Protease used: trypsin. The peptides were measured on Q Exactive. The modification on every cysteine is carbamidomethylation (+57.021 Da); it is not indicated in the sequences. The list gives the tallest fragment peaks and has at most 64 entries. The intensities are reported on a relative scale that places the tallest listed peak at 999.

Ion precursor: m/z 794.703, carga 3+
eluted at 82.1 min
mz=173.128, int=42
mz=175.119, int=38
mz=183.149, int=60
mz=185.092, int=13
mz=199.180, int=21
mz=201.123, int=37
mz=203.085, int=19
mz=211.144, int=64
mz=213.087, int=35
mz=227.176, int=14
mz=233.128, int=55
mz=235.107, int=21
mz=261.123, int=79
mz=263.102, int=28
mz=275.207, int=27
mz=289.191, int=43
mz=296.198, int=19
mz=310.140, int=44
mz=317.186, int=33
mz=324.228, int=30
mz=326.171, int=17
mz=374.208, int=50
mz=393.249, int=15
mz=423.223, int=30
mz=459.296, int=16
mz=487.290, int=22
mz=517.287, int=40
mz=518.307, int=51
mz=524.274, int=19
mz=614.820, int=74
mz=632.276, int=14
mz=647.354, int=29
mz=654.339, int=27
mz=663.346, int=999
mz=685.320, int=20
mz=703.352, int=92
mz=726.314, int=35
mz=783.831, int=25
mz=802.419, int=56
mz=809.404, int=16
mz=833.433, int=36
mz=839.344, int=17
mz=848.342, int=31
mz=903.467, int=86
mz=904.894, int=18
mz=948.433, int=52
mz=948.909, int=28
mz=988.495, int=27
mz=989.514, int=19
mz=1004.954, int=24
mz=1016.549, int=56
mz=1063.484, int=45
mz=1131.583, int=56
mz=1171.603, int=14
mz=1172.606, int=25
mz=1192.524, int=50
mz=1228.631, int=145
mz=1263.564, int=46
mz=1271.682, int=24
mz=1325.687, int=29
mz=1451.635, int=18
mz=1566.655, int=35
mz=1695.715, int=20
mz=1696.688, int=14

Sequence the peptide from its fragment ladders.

The neutral mass calculated from the precursor m/z 794.703 and charge 3+ is 2381.087 Da.

y ions, from the C-terminus, starting at water plus a proton (19.018):
y2 275.207: +256.189 = perhaps K + K
y4 518.307: +243.100 = a gap, perhaps D + Q, or E + N, or G + W
y5 647.354: +129.047 = E
y6 833.433: +186.079 = W
y8 1063.484: +230.051 = perhaps D + D
y9 1192.524: +129.040 = E
y10 1263.564: +71.040 = A
y12 1451.635: +188.071 = a gap, perhaps G + M, or S + T
y13 1566.655: +115.020 = D
y14 1695.715: +129.060 = E
Difference between MH+ and the last y ion: 686.38 = a gap (residues unknown)

Start at 1.007 (a proton) and follow the b series from the N-terminus:
b2 261.123: +260.116 = a gap, perhaps L/I + M(+15.99), or P + Y
b3 374.208: +113.085 = L/I
b4 487.290: +113.082 = L/I
b ion 988.495: +501.205 = a gap (residues unknown)

b 487.290 plus y 1695.715 differs from the neutral mass plus two protons by 200.10 = a gap, perhaps A + E, or L/I + S, or T + V
b 988.495 plus y 1451.635 differs from the neutral mass plus two protons by 57.03 = G
b 988.495 plus y 1263.564 differs from the neutral mass plus two protons by 131.04 = M

Reading, N- to C-terminus: <gap 260.116>LL<gap 200.10>EDGMAE<gap 230.051>WE<gap 243.100><gap 256.189> (unresolved stretches are given as masses). L stands for leucine or isoleucine, which have the same mass.

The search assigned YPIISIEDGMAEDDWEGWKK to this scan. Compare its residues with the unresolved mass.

YP weighs 260.116, for the gap of 260.116.
SI weighs 200.116, for the gap of 200.10.
DD weighs 230.054, for the gap of 230.051.
GW weighs 243.101, for the gap of 243.100.
KK weighs 256.190, for the gap of 256.189.
The peptide's calculated mass is 2381.089 Da.

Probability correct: 99%
Fragment assignments: 233.128 a2, 261.123 b2, 275.207 y2, 324.228 PII internal, 374.208 b3, 459.296 a4, 487.290 b4, 518.307 y4, 632.276 y10^2, 647.354 y5, 726.314 y12^2, 783.831 y13^2, 833.433 y6, 839.344 y14-H2O^2, 848.342 y14^2, 904.894 y15^2, 988.495 b9, 1004.954 y17^2, 1063.484 y8, 1192.524 y9, 1263.564 y10, 1451.635 y12, 1566.655 y13, 1695.715 y14
Looks chimeric with: FDPPDLTVGEWGVR (2+, m/z 794.39): 175.119 y1, 263.102 b2, 517.287 y4, 685.320 b6, 703.352 y6, 802.419 y7, 903.467 y8, 1016.549 y9, 1131.583 y10, 1228.631 y11, 1325.687 y12